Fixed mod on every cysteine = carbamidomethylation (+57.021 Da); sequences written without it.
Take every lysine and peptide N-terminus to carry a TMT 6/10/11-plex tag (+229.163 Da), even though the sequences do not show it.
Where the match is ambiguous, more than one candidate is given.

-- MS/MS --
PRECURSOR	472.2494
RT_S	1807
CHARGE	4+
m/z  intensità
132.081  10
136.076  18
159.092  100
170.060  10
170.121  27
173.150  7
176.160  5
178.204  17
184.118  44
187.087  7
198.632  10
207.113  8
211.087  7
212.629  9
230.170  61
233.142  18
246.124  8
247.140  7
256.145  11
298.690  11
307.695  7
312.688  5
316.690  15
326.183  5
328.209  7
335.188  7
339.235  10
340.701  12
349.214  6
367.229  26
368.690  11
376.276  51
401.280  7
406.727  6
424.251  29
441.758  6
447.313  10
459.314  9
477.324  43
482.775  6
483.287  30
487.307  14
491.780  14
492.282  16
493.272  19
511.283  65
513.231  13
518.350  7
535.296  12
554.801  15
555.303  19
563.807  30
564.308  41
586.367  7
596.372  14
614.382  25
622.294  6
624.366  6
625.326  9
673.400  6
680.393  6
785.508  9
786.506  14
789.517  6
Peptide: HGSWGSGLNM[Oxidation]HTK - very likely
Modifications: oxidation on M10
Precursor mass error: +0.8 ppm
Share of listed intensity explained: 54%
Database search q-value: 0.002
Protein's organism: Mus musculus
Observed mass: 1884.968 Da
Order not shown by the fragments: W4-M10
Assignments:
imm(W) 159.092
b1 2+ 184.118
b2 2+ 212.629
cleaved tag 230.170
b3-H2O 2+ 247.140
b3 2+ 256.145
y3-H2O 2+ 298.690
y3 2+ 307.695
a1 339.235
b1 367.229
b5-H2O 2+ 368.690
y1 376.276
b2 424.251
y2-H2O 459.314
y2 477.324
a3 483.287
b3-H2O 493.272
b3 511.283
y3-H2O 596.372
y3 614.382

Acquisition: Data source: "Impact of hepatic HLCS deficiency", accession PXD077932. The sample originates from Mus musculus. Sample conditions: run type: fraction series; material: liver; genotype: Hlcs floxed; time: 24 h fasted; tmt mix: eGFP-injected control and iCre-injected Hlcs liver knockout; fraction: 6. Proteolytic enzyme: trypsin. Acquisition: HCD on Orbitrap Fusion Lumos.